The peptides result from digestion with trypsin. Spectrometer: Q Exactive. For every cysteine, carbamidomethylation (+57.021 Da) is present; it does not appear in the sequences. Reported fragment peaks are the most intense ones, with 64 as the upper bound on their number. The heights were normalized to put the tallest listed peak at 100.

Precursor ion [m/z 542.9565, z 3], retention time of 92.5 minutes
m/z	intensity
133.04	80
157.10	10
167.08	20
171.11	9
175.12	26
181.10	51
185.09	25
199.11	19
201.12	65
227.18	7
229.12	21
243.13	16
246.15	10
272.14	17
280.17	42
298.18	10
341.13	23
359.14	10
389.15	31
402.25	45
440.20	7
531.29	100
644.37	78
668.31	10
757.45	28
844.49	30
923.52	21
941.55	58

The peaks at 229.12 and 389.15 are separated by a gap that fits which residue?
The interval measures 160.03 and matches cysteine (C) with carbamidomethylation, residue mass 160.03.

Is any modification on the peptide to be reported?
No, none to report.

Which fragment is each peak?
175.12 (y1 +R) | 402.25 (y3 +LN) | 531.29 (y4 +E) | 644.37 (y5 +I) | 757.45 (y6 +L) | 844.49 (y7 +S) | 941.55 (y8 +P) | 229.12 (b2 +DL) | 389.15 (b3 +C) | 272.14 (y2-NH3) | 923.52 (y8-H2O) | 668.31 (b6-H2O) | 201.12 (a2) | 157.10 (int PS-CO) | 167.08 (int PS-H2O) | 171.11 (int PT-CO) | 181.10 (int PT-H2O) | 185.09 (int PS) | 199.11 (int PT) | 227.18 (int LI) | 243.13 (int IE) | 280.17 (int PTV-H2O) | 298.18 (int PTV) | 341.13 (int CPT-H2O) | 359.14 (int CPT) | 133.04 (C(cam) immonium)

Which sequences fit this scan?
{"DLCPTVPSLIELNR": "almost certain, 99%"}

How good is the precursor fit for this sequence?
The error is +1.8 ppm, given a calculated m/z of 542.9555.

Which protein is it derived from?
Acetyl-CoA carboxylase ACC1 (TGVEG_221320, B9QH60), residues 1488 to 1501 (other genes whose proteins hold it: 1).

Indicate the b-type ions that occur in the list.
b2 and b3.